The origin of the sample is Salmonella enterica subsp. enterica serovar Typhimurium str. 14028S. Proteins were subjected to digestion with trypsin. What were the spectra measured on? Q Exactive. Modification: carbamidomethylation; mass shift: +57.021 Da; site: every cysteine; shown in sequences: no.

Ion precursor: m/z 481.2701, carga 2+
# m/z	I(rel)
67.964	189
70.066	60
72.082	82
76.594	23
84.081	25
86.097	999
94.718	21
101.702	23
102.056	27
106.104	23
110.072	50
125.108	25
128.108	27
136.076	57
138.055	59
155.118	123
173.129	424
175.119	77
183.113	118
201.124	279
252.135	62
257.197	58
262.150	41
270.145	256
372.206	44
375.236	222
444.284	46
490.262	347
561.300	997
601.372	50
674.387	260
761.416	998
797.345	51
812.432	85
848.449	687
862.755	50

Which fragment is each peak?
  86.10 immonium L/I
  173.13 a2
  175.12 y1
  183.11 b2-H2O
  201.12 b2
  262.15 y2
  270.15 b3-H2O
  372.21 y7-H2O(2+)
  375.24 y3
  490.26 y4
  561.30 y5
  674.39 y6
  761.42 y7
  848.45 y8

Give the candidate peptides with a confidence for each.
LSSLADLSR
Confidence: 99%